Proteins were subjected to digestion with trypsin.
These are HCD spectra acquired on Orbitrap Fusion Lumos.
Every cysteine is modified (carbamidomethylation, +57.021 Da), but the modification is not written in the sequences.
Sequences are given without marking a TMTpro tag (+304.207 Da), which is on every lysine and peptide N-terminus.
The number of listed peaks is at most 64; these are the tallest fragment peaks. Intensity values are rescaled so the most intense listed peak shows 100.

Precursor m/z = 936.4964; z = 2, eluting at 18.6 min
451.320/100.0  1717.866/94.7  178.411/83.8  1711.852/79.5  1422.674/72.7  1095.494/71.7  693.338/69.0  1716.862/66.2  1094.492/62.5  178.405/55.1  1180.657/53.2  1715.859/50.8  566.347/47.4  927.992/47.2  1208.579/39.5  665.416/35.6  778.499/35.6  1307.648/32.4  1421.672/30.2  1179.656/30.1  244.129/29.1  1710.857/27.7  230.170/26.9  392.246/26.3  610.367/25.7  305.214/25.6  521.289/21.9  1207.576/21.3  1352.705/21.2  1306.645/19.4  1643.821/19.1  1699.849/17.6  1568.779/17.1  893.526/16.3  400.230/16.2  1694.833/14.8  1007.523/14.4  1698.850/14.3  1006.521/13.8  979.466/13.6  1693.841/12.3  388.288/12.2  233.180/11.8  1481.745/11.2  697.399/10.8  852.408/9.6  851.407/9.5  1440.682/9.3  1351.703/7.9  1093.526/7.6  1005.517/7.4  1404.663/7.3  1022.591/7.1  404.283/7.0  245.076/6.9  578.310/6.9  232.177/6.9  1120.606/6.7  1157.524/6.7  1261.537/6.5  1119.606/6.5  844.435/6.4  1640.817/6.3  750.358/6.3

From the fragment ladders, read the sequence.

The neutral mass of the precursor (m/z 936.4964, 2+) is 1870.978 Da.

y ladder (C-terminus first), start = water + proton (19.018):
y1 451.320: +432.302 = K(+304.21)
y2 566.347: +115.027 = D
y3 665.416: +99.069 = V
y4 778.499: +113.083 = L/I
y5 893.526: +115.027 = D
y? 1179.656: +286.130 = a gap, not read here
y? 1351.703: +172.047 = a gap, perhaps D + G
Going from the last y ion to the whole peptide (MH+): 520.28 = a gap, perhaps D + T, or E + S, after taking off the terminal +304.21

The b ladder begins at 1.007 (a proton) and is read from the N-terminus:
b1 392.246: +391.239 = S with the terminal +304.21
b2 521.289: +129.043 = E
b3 578.310: +57.021 = G
b4 693.338: +115.028 = D
b5 750.358: +57.020 = G
b6 851.407: +101.049 = T
b7 979.466: +128.059 = Q
b8 1094.492: +115.026 = D
b9 1207.576: +113.084 = L/I
b10 1306.645: +99.069 = V
b11 1421.672: +115.027 = D
The gap from the last b ion to the whole peptide (MH+, less water) is 432.30, which corresponds to K(+304.21)

Matched to SEGDGTQDIVDK, 1870.977 Da calc. Telling L from I takes more than these masses.

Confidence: secure
Fragment annotation: 451.320 is y_1 | 1095.494 is b_8 M+1 | 693.338 is b_4 | 1094.492 is b_8 | 566.347 is y_2 | 665.416 is y_3 | 778.499 is y_4 | 1421.672 is b_11 | 1179.656 is y_8 | 392.246 is b_1 | 305.214 is whole tag | 521.289 is b_2 | 1207.576 is b_9 | 1306.645 is b_10 | 893.526 is y_5 | 979.466 is b_7 | 852.408 is b_6 M+1 | 851.407 is b_6 | 1351.703 is y_10 | 578.310 is b_3 | 750.358 is b_5